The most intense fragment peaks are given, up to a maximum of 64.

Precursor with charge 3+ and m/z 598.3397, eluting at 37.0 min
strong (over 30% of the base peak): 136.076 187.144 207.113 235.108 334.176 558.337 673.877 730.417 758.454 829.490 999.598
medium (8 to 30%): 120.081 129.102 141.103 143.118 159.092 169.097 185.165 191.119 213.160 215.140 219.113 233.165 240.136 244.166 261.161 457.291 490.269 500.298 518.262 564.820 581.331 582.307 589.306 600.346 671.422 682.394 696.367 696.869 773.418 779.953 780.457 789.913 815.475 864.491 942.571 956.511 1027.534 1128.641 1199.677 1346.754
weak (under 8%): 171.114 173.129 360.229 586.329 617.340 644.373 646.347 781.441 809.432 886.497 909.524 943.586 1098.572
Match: YAVIFAEGLASITGRPK
Certainty: near certain, 99%
Elemental formula: C83H133N21O23; Intensity explained: 80%; Bonds covered: 14 of 16; Protein match: Type 2 DNA topoisomerase 6 subunit B (top6B, Q6LYK2); Location: 636-652; Order not fixed by the main ion series: G14-R15, P16-K17
Fragment ions:
imm(F)	120.081
y1-H2O	129.102
imm(Y)	136.076
int(AV-CO)	143.118
int(AV)	171.114
int(VI-CO)	185.165
int(IT-CO)	187.144
int(FA-CO)	191.119
a2	207.113
int(VI)	213.160
int(IT)	215.140
int(FA)	219.113
int(IF-CO)	233.165
b2	235.108
y2	244.166
int(IF)	261.161
b3	334.176
int(VIF)	360.229
y4	457.291
y10++	500.298
y5	558.337
y11++	564.820
y12++	600.346
y6	671.422
y13++	673.877
y14++	730.417
y7	758.454
y15++	779.953
y15++ isotope	780.457
y16++	815.475
y8	829.490
y9	942.571
y10	999.598
y11	1128.641
y12	1199.677
y13	1346.754

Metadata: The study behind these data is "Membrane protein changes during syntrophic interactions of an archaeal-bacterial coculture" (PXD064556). Species listed for the study: Nitratidesulfovibrio vulgaris str. Hildenborough and Methanococcus maripaludis S2. Recorded for this sample: treatment: monoculture; material: whole cells; medium: CCMA medium, anaerobic, 37 °C; time: stationary phase. Digested with trypsin. Tandem mass spectra were obtained on Orbitrap Exploris 480 by means of HCD fragmentation.